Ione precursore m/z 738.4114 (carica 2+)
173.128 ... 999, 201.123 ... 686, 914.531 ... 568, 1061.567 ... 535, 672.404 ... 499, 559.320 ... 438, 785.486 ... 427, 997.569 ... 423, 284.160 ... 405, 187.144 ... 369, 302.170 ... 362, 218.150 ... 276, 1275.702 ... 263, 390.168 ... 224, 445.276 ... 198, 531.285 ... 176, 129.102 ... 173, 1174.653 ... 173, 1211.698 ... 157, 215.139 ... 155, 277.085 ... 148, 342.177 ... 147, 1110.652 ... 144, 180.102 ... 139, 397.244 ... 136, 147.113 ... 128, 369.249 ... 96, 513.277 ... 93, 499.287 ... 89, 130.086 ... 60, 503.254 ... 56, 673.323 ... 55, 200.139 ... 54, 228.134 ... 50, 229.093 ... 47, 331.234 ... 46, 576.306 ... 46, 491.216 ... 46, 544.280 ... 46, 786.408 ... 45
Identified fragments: 147.113 y1 +K, 218.150 y2 +A, 331.234 y3 +I, 445.276 y4 +N, 559.320 y5 +N, 672.404 y6 +I, 785.486 y7 +L, 914.531 y8 +E, 1061.567 y9 +M[Oxidation], 531.285 y9²⁺, 1174.653 y10 +L, 1275.702 y11 +T, 201.123 b2 +TV, 302.170 b3 +T, 129.102 y1-H2O, 130.086 y1-NH3, 200.139 y2-H2O, 997.569 y9-CH4SO, 499.287 y9-CH4SO²⁺, 1110.652 y10-CH4SO, 1211.698 y11-CH4SO, 284.160 b3-H2O, 397.244 b4-H2O, 544.280 b5-H2O, 673.323 b6-H2O, 786.408 b7-H2O, 173.128 a2, 187.144 int(TL-CO), 215.139 int(TL), 228.134 int(IN), 229.093 int(NN), 277.085 int(M[Oxidation]E), 342.177 int(INN), 390.168 int(LM[Oxidation]E), 491.216 int(TLM[Oxidation]E), 503.254 int(LM[Oxidation]EL)
Likeliest peptide: TVTLM[Oxidation]ELINNIAK
Certainty: high, 99%
Also possible: -
Molecular formula: C64H114N16O21S; Theoretical neutral mass: 1474.8065 Da; Precursor error: +1.2 ppm; Explained intensity: 96%; Bonds covered: 11 of 12; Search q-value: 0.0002

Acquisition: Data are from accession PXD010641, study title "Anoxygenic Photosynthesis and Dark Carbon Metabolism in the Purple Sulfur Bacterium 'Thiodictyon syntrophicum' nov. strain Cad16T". Sample origin: Candidatus Thiodictyon syntrophicum str. Cad16. Sample conditions: strain: Cad16T; genome: GCA_002813775.1; material: cells from in situ dialysis bag culture; medium: autotrophic Pfennig's medium II; setting: Lake Cadagno chemocline, in situ. The protease here was trypsin. Tandem mass spectra were obtained on Q Exactive by means of HCD fragmentation.